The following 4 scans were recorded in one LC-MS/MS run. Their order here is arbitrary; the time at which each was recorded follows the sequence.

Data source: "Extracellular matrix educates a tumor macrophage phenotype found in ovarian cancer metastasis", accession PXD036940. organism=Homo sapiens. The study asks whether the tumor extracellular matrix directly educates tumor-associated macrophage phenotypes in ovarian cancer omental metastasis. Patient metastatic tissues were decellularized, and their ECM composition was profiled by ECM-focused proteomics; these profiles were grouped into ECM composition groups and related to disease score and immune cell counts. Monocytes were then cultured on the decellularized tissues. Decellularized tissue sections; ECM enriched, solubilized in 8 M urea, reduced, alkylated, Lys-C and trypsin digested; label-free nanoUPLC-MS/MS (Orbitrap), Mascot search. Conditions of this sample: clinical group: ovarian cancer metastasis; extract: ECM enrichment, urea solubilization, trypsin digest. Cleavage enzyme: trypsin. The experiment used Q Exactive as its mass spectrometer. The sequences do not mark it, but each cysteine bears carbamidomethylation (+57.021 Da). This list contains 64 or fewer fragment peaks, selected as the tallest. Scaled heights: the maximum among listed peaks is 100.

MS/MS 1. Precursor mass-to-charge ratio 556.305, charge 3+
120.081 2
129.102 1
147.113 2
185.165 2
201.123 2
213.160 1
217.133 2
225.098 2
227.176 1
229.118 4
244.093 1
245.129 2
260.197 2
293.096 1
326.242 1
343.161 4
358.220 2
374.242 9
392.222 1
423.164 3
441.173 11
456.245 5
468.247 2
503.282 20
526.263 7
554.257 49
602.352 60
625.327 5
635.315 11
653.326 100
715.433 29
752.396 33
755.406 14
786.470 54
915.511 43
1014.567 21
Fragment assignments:
- 129.102: y1-H2O
- 147.113: y1
- 185.165: internal-LV-CO
- 201.123: internal-DL-CO
- 213.160: internal-LV
- 225.098: b2
- 229.118: internal-DL
- 244.093: internal-EN
- 260.197: y2
- 343.161: internal-VEN
- 358.220: y6++
- 374.242: y3
- 423.164: b4-H2O
- 441.173: b4
- 456.245: internal-IVEN
- 503.282: y4
- 526.263: a5
- 554.257: b5
- 602.352: y5
- 625.327: a6
- 635.315: b6-H2O
- 653.326: b6
- 715.433: y6
- 752.396: b7
- 786.470: y7
- 915.511: y8
Plausible peptides: {"HSTDLVVEAIVENLK": "99%"}
Elution time: 103.9 minutes

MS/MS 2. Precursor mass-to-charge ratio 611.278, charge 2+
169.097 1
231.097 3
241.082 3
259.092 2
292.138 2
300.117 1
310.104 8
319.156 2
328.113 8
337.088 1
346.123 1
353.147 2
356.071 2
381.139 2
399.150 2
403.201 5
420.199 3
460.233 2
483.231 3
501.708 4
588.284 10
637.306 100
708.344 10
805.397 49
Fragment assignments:
- 169.097: internal-AP
- 231.097: a2
- 241.082: b2-H2O
- 259.092: b2
- 292.138: internal-PGH
- 319.156: y6++
- 328.113: b3-H2O
- 346.123: b3
- 399.150: b4-H2O
- 403.201: y8++
- 420.199: internal-PGHQ
- 460.233: internal-PAPGH
- 483.231: y4
- 637.306: y6
- 708.344: y7
- 805.397: y8
Plausible peptides: {"EESAPAPGHQQA": "99%"}
Elution time: 23.0 minutes

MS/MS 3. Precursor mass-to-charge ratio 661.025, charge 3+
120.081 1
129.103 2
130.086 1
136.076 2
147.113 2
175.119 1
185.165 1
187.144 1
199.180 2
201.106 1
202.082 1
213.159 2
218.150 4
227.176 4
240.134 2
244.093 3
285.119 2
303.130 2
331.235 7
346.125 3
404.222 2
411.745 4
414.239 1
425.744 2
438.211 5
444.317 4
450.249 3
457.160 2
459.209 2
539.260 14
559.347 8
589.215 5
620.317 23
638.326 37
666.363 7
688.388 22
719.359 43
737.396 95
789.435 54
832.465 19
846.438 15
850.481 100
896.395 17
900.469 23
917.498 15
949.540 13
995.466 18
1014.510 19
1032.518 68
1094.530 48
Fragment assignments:
- 129.103: y1-H2O
- 130.086: y1-NH3
- 147.113: y1
- 185.165: internal-VL-CO
- 199.180: internal-IL-CO
- 213.159: internal-VL
- 218.150: y2
- 227.176: internal-IL
- 244.093: internal-DQ
- 331.235: y3
- 346.125: internal-TED
- 425.744: b9++
- 438.211: b5
- 444.317: y4
- 450.249: y8-H2O++
- 459.209: internal-TEDI
- 539.260: b6
- 559.347: y5
- 620.317: b7-H2O
- 638.326: b7
- 688.388: y6
- 737.396: b8
- 789.435: y7
- 832.465: b9-H2O
- 850.481: b9
- 900.469: y8-NH3
- 917.498: y8
- 949.540: b10
- 1014.510: y9-H2O
- 1032.518: y9
Plausible peptides: {"AATGHTVVLVDQTEDILAK": "99%"}
Elution time: 76.8 minutes

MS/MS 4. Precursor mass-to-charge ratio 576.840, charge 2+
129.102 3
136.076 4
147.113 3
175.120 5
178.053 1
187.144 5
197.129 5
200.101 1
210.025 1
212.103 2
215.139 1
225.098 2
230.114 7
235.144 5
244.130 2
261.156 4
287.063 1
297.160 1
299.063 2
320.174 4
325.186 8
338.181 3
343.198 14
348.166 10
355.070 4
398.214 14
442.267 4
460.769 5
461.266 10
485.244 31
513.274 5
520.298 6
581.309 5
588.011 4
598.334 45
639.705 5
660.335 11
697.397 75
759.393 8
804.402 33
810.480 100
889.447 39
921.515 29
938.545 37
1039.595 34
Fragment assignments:
- 129.102: y1-H2O
- 147.113: y1
- 187.144: a2
- 197.129: b2-H2O
- 212.103: internal-TQ-H2O
- 215.139: b2
- 225.098: internal-SH
- 230.114: internal-TQ
- 244.130: y2-NH3
- 261.156: y2
- 320.174: internal-LSH-H2O
- 325.186: b3-H2O
- 338.181: internal-LSH
- 343.198: b3
- 398.214: y3
- 442.267: internal-TQLV
- 460.769: y8-H2O++
- 461.266: y8-NH3++
- 485.244: y4
- 520.298: y9++
- 581.309: y5-NH3
- 598.334: y5
- 697.397: y6
- 810.480: y7
- 921.515: y8-NH3
- 938.545: y8
- 1039.595: y9
Plausible peptides: {"ITQLVLSHNK": "99%"}
Elution time: 40.9 minutes